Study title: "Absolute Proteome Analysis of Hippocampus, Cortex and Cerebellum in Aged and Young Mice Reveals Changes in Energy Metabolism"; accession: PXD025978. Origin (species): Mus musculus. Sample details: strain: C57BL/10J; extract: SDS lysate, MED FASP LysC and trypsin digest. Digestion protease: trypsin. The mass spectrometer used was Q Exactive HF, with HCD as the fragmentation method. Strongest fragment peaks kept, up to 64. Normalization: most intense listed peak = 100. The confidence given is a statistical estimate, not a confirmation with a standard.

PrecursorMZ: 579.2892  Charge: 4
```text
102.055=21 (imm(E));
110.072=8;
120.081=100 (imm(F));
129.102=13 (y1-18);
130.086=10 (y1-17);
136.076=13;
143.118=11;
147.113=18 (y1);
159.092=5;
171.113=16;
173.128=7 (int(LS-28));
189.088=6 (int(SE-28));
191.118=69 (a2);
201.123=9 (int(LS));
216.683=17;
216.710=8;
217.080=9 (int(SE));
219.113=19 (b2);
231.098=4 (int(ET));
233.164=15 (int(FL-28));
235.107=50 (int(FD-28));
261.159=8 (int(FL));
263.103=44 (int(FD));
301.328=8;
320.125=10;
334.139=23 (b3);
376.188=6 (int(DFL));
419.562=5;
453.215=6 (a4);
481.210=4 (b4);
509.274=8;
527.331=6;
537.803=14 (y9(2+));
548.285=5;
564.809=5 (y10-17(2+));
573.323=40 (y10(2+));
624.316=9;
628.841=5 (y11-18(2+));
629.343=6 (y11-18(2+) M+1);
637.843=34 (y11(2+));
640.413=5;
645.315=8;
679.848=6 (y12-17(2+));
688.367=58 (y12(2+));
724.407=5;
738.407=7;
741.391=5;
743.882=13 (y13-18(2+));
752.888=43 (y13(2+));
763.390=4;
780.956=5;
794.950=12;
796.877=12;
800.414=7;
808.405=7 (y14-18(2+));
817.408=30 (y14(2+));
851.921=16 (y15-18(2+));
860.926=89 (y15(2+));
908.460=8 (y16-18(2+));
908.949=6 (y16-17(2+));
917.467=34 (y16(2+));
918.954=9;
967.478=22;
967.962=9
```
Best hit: AFDFLSEETEASLASRREQK [0.99]
Elemental formula: C99H156N28O36 | Monoisotopic mass: 2313.1237 Da | Precursor error: +1.7 ppm | Bond coverage: 11 of 19 | From protein: C-Jun-amino-terminal kinase-interacting protein 4 (Spag9, Q58A65) | Residues: 606-625 | Protein's organism: Mus musculus | Precursor neutral mass: 2313.128 Da